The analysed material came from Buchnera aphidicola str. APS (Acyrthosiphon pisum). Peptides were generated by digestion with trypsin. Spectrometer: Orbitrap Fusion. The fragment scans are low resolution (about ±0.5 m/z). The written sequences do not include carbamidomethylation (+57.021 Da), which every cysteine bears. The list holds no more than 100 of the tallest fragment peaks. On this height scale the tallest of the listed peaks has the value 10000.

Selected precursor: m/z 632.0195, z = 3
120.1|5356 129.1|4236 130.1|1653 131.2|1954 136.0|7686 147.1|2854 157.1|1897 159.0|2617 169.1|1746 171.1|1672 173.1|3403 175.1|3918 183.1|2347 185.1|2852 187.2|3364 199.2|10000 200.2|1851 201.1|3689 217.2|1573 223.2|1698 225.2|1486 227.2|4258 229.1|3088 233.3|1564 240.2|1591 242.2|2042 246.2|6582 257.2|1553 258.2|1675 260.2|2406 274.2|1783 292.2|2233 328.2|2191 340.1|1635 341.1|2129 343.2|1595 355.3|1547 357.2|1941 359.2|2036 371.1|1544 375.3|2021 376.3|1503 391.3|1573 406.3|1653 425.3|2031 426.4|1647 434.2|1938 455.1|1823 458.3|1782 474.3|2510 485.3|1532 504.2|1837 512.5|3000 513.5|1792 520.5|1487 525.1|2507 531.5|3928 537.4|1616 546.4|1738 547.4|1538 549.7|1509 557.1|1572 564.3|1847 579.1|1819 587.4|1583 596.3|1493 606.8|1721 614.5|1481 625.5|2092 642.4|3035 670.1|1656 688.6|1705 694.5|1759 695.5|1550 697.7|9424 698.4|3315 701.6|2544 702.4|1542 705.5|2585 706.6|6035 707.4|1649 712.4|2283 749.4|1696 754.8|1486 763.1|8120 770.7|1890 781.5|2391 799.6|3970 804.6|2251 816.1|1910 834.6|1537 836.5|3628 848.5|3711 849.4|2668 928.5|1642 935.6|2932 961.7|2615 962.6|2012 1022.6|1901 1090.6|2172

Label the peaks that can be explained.
147.1 y(1); 260.2 y(2); 391.3 y(3); 504.2 y(4); 705.5 y(6); 804.6 y(7); 512.5 b(4); 625.5 b(5); 799.6 b(7); 1090.6 b(9); 694.5 b(6)-18; 781.5 b(7)-18; 129.1 a(1) or y(1)-18; 242.2 a(2) or y(2)-18; 136.0 imm(Y)

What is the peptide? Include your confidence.
RIELLSSYQVNSLMLK
Assignment confidence: very strong, 99%
Alternative assignments: none close